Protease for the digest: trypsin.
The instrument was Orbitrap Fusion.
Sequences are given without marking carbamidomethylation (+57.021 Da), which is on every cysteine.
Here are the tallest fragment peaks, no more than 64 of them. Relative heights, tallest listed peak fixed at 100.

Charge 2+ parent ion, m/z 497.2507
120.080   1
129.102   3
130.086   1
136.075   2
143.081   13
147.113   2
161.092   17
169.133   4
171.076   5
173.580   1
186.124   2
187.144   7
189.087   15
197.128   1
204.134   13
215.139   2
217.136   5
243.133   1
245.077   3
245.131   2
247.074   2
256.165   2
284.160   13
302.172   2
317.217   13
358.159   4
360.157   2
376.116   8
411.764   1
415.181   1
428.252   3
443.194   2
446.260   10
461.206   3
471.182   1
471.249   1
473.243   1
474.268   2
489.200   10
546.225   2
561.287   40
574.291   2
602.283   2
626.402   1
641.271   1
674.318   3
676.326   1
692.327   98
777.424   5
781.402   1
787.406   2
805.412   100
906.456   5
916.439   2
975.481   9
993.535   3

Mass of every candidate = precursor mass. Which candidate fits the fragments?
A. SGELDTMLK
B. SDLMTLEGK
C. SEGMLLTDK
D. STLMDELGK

D, STLMDELGK.

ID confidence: firm
Ion assignments: 129.10 = y1-H2O | 130.09 = y1-NH3 | 147.11 = y1 | 161.09 = a2 | 171.08 = b2-H2O | 186.12 = y2-H2O | 187.14 = int TL-CO | 189.09 = b2 | 197.13 = int TL-H2O | 204.13 = y2 | 215.14 = int TL | 217.14 = int LM-CO | 243.13 = int EL | 245.08 = int DE | 245.13 = int LM | 247.07 = int MD | 284.16 = b3-H2O | 302.17 = b3 | 317.22 = y3 | 358.16 = int DEL | 360.16 = int LMD | 376.12 = int MDE | 415.18 = int DELG | 428.25 = y4-H2O | 446.26 = y4 | 461.21 = int TLMD | 489.20 = int LMDE | 561.29 = y5 | 674.32 = y6-H2O | 692.33 = y6 | 787.41 = y7-H2O | 805.41 = y7 | 906.46 = y8